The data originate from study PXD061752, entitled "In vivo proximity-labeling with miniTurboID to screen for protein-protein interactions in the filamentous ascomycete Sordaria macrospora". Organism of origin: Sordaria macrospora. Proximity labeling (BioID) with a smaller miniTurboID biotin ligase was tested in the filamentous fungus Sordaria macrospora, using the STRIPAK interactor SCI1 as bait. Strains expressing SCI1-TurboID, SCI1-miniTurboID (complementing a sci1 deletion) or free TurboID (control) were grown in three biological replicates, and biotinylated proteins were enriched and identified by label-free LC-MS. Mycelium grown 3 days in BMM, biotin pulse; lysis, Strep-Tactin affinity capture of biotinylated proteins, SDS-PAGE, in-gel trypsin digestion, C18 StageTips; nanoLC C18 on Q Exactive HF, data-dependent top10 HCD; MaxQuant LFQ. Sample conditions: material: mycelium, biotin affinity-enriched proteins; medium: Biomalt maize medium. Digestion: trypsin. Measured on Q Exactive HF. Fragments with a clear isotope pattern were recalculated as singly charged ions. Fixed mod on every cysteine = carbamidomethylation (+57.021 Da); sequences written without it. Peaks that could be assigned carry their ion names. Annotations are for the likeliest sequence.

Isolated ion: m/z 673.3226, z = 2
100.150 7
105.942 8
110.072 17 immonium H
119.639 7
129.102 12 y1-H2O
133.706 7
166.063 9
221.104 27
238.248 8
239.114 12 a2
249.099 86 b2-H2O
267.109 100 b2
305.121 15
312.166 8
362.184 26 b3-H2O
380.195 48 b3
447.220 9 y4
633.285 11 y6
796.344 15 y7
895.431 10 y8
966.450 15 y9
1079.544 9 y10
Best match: EHIAVYGEGNEK
Estimated confidence: confident, 99%
PTMs: none
Error: -0.3 ppm
Source protein: Glutamine synthetase (SMACR_09041, A0A8S8ZJC2)
Location: 286-297
Organism: Sordaria macrospora
Precursor neutral mass: 1344.631 Da
Stretches of unproven order: E1-H2, G7-E8, G9-K12